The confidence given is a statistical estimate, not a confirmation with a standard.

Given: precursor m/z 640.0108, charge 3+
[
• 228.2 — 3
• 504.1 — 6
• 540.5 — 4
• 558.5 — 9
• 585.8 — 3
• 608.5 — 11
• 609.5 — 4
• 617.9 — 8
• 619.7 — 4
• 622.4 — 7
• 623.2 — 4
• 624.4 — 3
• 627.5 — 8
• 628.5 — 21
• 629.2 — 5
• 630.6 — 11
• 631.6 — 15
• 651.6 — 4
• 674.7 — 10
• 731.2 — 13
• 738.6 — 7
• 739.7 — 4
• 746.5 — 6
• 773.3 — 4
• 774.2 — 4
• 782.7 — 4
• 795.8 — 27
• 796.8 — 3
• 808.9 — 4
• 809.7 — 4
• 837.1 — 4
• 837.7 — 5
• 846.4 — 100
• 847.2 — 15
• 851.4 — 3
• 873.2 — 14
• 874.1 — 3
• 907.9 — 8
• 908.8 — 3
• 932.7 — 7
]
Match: NLTEILPEEEKAEFKK (confidence 90%)
Modifications: none; Calculated monoisotopic mass: 1917.0095 Da; Precursor error: +0.6 ppm; Backbone bonds with an ion: 6 of 15; Protein: TCTP domain-containing protein (SELMODRAFT_161252, D8SHD6)
Ions assigned: 622.4 y5, 617.9 y10++, 674.7 y11++ +L, 731.2 y12++ +I, 795.8 y13++ +E, 846.4 y14++ +T, 228.2 b2 +NL

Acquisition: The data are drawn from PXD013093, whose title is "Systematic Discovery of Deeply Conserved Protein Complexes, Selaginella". Taxonomy: Selaginella moellendorffii. The sample: run type: fraction series; material: green tissue; extract: native protein extract, size exclusion chromatography; fraction: SEC fraction 23. Digestion of the proteins employed trypsin. MS/MS acquired on Orbitrap Fusion Lumos. Expect fragment mass errors of up to 0.5 m/z.